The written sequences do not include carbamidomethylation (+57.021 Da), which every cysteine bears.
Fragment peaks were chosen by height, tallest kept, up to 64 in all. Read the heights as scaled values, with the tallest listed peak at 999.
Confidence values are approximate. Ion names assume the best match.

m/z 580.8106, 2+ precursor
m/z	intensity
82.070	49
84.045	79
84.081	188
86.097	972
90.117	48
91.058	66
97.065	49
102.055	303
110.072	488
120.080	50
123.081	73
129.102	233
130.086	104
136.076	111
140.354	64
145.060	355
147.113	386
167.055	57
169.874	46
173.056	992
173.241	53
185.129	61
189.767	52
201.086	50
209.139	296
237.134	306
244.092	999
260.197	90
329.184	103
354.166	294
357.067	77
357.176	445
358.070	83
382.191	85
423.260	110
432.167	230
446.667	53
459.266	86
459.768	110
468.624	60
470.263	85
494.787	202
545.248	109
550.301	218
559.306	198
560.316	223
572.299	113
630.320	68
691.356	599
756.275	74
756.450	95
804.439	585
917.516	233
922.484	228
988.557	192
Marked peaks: {"Imm-E-18": 84.045, "Imm-K-17": 84.081, "Imm-L/I": 86.097, "Imm-E": 102.055, "Imm-H": 110.072, "y(1)-18": 129.102, "y(1)-17": 130.086, "Imm-Y": 136.076, "a(1)": 145.060, "y(1)": 147.113, "b(1)": 173.056, "int AL": 185.129, "b(2)": 244.092, "y(2)": 260.197, "a(3)": 329.184, "b(3)": 357.176, "int LMH": 382.191, "y(3)": 423.260, "int MHY": 432.167, "y(7)^2+": 459.266, "b(4)": 470.263, "y(8)^2+": 494.787, "y(4)": 560.316, "precursor-17^2+": 572.299, "y(5)": 691.356, "y(6)": 804.439, "y(7)": 917.516, "y(8)": 988.557}
Peptide matches:
- (carb)-EALLMHYLK, probability 99%
Modified residues: carbamylation on the N-terminus | Theoretical neutral mass: 1159.6060 Da | Explained intensity: 75% | Cleavages seen: 8 of 8 | From protein: Zinc finger protein Rlf (RLF, Q13129) | Species: Homo sapiens

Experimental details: Organism: Homo sapiens. Conditions of this sample: strain: U2OS; treatment: untreated; time: 0 h; extract: His10-SUMO-2 conjugate purification (denaturing). Digestion of the proteins employed trypsin. The spectra were recorded with HCD fragmentation.